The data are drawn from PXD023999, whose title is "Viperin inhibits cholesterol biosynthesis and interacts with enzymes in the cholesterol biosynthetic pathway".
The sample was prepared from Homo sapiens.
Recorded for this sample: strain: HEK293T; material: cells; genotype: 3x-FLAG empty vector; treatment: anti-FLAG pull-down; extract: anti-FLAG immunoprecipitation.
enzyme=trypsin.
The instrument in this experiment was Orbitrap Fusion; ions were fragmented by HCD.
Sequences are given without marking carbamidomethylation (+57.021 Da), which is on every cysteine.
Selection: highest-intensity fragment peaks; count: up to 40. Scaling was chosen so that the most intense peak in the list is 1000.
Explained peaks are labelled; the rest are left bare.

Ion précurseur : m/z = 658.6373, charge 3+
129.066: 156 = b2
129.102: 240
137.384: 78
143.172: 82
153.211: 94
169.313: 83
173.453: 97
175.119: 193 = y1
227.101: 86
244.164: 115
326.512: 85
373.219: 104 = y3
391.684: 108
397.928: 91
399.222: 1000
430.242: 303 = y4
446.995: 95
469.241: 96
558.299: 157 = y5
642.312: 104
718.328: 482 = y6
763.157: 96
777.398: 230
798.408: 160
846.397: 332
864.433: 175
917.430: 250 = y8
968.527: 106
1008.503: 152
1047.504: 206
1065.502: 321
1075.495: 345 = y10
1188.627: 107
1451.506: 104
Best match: GAEPETGSAVSAAQCQGPTR [90%]
Elemental formula: C78H128N26O32S
Calculated monoisotopic mass: 1972.8909 Da
Precursor mass error: -0.4 ppm
Bonds covered: 8 of 19
Species: Homo sapiens
Order not shown by the fragments: G1-A2, E3-V10, S11-A12, A13-Q14, P18-T19